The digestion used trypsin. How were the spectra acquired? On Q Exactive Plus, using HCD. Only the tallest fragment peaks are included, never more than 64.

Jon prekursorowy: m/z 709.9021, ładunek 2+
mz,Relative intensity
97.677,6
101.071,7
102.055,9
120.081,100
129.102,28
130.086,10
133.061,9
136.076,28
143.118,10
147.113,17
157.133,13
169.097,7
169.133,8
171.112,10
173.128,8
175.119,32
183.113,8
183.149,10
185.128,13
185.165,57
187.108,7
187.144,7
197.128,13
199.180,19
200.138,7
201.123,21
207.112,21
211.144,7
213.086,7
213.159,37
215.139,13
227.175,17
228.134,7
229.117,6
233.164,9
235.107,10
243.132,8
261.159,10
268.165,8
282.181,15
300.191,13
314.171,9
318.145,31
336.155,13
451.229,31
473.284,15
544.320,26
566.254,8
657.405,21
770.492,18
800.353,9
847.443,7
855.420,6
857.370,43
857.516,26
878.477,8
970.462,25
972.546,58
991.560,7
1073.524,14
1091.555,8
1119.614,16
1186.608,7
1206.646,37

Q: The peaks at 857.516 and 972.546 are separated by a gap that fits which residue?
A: Gap: 115.030 | Match: aspartate (D) | Residue mass: 115.027

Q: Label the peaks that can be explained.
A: 101.071 -> imm(Q); 120.081 -> imm(F); 143.118 -> GL-CO internal; 157.133 -> LA-CO internal; 171.112 -> GL internal; 173.128 -> LS-CO internal; 175.119 -> y1; 183.113 -> LS-H2O internal; 185.128 -> LA internal; 185.165 -> a2; 199.180 -> LL-CO internal; 201.123 -> LS internal; 207.112 -> SF-CO internal; 213.159 -> b2; 227.175 -> LL internal; 235.107 -> SF internal; 282.181 -> b3-H2O; 300.191 -> b3; 473.284 -> y4; 544.320 -> y5; 657.405 -> y6; 770.492 -> y7; 857.516 -> y8; 972.546 -> y9; 1119.614 -> y10; 1206.646 -> y11

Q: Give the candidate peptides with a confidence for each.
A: {"VLSFDSLLAGLQR": "99%"}